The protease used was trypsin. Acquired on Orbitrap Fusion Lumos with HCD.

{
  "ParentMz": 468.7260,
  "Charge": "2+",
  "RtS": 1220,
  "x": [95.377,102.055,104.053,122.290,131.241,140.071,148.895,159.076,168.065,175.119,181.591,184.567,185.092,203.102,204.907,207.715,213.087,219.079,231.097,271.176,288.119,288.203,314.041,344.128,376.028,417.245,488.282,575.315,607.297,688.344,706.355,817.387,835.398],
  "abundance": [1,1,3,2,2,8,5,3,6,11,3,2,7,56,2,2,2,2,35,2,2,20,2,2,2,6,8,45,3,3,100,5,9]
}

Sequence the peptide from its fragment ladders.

A precursor at m/z 468.7260 with charge 2+ means a neutral mass of 935.437 Da.

y ladder, read from the C-terminal end, beginning with water plus a proton (19.018):
y1 175.119: +156.101 = R
y2 288.203: +113.084 = L/I
y3 417.245: +129.042 = E
y4 488.282: +71.037 = A
y5 575.315: +87.033 = S
y6 706.355: +131.040 = M
y7 835.398: +129.043 = E
Mass difference, last y ion to MH+: 101.05 = T

The match is TEMSAEIR (calculated mass 935.438 Da). Note that the steps do not separate L from I.

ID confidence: 0.99
Peak assignments:
706.355 → y6
203.102 → a2
575.315 → y5
231.097 → b2
288.203 → y2
175.119 → y1
835.398 → y7
488.282 → y4
417.245 → y3
817.387 → y7-H2O
159.076 → int(SA)
104.053 → Imm-M
688.344 → y6-H2O
288.119 → int(SAE)
271.176 → y2-NH3
213.087 → b2-H2O
344.128 → b3-H2O
219.079 → int(MS)
102.055 → Imm-E